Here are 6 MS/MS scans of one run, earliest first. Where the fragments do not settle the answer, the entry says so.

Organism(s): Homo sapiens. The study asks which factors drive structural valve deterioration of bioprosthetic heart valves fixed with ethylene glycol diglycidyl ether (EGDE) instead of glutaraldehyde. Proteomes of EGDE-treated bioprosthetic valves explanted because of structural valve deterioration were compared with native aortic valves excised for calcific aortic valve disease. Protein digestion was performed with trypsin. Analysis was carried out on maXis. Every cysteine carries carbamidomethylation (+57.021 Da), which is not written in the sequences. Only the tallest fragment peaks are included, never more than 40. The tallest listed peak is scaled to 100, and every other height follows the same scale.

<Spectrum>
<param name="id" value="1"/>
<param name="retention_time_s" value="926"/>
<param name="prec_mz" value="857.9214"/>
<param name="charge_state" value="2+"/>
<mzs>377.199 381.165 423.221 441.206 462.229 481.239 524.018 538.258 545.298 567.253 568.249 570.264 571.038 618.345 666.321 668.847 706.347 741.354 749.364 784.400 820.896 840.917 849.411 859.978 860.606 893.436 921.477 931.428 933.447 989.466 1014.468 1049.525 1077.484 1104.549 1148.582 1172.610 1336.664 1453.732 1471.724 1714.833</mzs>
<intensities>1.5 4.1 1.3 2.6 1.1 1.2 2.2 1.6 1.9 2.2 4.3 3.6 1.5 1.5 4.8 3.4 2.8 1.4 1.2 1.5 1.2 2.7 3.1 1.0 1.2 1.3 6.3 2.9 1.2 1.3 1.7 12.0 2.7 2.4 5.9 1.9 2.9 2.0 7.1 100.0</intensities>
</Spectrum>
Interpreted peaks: 570.26 y5, 784.40 y7, 921.48 y8, 1049.53 y10, 1148.58 y11, 1471.72 y13, 381.17 b3, 567.25 b4, 666.32 b5, 931.43 b8, 1453.73 y13-H2O, 820.90 y14-NH3++, 1014.47 b9-H2O, 849.41 parent-NH3++, 1714.83 parent
Suggested sequence: GWHWVGAHTLGHNSR
P(correct): 99%
Also possible: n/a

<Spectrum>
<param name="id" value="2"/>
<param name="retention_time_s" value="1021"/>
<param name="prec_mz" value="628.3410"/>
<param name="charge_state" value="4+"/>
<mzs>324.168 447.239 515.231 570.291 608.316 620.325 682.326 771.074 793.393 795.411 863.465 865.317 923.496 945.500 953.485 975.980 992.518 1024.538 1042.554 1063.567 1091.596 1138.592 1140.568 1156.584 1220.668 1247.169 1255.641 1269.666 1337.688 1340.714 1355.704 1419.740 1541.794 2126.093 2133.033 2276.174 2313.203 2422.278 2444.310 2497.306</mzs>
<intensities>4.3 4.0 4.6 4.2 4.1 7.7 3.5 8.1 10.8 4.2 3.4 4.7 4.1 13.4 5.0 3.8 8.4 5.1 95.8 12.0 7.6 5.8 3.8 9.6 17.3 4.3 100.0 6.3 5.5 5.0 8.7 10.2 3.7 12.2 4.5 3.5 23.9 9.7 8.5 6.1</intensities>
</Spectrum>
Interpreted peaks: 945.50 y8, 1042.55 y9, 1419.74 y12, 1063.57 y18++, 771.07 y20+++, 992.52 b9, 1091.60 b10, 1355.70 b12, 1024.54 y9-H2O, 863.47 y15-H2O++, 2422.28 y21-NH3, 1337.69 b12-H2O, 608.32 int(PREPQ)
Suggested sequence: AKGQPREPQVYTLPPSRDELTK
P(correct): 90%
Also possible: n/a

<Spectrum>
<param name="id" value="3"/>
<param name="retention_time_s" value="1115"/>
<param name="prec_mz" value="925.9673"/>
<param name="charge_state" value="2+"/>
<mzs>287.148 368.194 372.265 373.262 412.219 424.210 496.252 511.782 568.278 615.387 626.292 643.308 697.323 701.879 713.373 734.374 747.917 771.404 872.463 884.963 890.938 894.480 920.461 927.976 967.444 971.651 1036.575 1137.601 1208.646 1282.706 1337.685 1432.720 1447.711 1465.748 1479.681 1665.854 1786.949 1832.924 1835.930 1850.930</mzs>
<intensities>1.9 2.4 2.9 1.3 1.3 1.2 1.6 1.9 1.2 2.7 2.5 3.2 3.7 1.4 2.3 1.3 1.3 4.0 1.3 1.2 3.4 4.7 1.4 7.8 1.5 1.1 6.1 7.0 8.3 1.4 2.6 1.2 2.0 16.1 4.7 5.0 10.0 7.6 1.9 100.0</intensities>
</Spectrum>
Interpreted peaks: 372.27 y3, 1036.58 y8, 1137.60 y9, 1208.65 y10, 1337.69 y11, 1465.75 y12, 1665.85 y14, 643.31 b6, 1479.68 b13, 872.46 y7-NH3, 1447.71 y12-H2O, 368.19 b4-H2O, 496.25 b5-H2O, 626.29 b6-NH3, 697.32 b7-NH3
Suggested sequence: ANTVQEATFQM[Oxidation]ELPKK
P(correct): 90%
Also possible: n/a

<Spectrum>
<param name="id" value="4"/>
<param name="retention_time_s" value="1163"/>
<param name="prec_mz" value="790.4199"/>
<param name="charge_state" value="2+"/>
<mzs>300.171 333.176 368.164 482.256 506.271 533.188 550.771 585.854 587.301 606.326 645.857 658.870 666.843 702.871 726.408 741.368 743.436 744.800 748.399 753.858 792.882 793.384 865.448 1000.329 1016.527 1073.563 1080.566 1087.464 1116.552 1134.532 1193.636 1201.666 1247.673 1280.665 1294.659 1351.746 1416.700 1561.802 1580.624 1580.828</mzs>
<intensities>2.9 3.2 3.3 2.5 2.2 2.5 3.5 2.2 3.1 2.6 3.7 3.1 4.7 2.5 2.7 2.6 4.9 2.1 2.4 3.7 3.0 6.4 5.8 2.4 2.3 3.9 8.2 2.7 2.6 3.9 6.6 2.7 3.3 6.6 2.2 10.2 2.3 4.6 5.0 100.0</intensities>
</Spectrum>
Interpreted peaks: 333.18 y3, 865.45 y8, 1080.57 y10, 1193.64 y11, 1280.67 y12, 1351.75 y13, 587.30 b6, 1247.67 b12, 482.26 b5-H2O, 1116.55 b11-H2O, 1416.70 b14-NH3
Suggested sequence: VEASISKANSFLGEK
P(correct): 99%
Also possible: n/a

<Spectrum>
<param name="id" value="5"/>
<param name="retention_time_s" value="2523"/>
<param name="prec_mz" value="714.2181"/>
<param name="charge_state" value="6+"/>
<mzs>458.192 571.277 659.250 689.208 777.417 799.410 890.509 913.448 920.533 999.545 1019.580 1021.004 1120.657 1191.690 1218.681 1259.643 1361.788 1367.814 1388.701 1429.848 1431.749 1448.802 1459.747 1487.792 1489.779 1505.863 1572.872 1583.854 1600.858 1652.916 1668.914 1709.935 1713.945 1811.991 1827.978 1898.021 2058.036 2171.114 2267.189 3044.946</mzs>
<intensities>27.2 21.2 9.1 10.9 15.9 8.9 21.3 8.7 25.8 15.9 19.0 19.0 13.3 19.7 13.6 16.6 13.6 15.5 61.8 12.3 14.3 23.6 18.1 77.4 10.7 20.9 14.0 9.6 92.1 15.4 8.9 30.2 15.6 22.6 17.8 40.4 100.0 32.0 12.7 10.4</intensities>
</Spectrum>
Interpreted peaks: 920.53 y8, 1120.66 y10, 1191.69 y11, 1361.79 y13, 1448.80 y14, 1505.86 y15, 1652.92 y16, 1709.94 y17, 1898.02 y19, 1259.64 b11, 1388.70 b12, 1487.79 b13, 1600.86 b14, 1713.95 b15, 1827.98 b16, 2058.04 b18, 2171.11 b19, 1583.85 b14-NH3, 1021.00 b18-NH3++, 2267.19 b20-NH3, 458.19 int(LNDD)
Suggested sequence: MTDKNFLGRPVEVLLNDDLIVSTGFGSGLATVHVTTVVHK
P(correct): 90%
Also possible: n/a

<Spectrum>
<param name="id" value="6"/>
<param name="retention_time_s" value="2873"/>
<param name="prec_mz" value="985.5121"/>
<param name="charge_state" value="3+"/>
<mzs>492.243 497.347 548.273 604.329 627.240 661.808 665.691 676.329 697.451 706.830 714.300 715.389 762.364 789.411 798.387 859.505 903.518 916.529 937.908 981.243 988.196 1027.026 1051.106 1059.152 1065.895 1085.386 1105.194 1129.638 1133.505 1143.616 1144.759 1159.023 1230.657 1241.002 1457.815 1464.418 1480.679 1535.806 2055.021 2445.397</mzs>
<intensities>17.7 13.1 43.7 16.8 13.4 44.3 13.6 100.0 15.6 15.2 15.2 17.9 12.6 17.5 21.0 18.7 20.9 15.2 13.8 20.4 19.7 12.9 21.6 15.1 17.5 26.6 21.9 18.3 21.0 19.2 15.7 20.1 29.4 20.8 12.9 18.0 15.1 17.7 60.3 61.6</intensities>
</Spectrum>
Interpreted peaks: 548.27 y5, 676.33 y7, 789.41 y8, 1129.64 y11, 1230.66 y12, 1480.68 b14-H2O
Suggested sequence: VETNM[Oxidation]AFSPFSIASLLTQVLLGAGENTK
P(correct): 60%
Also possible: n/a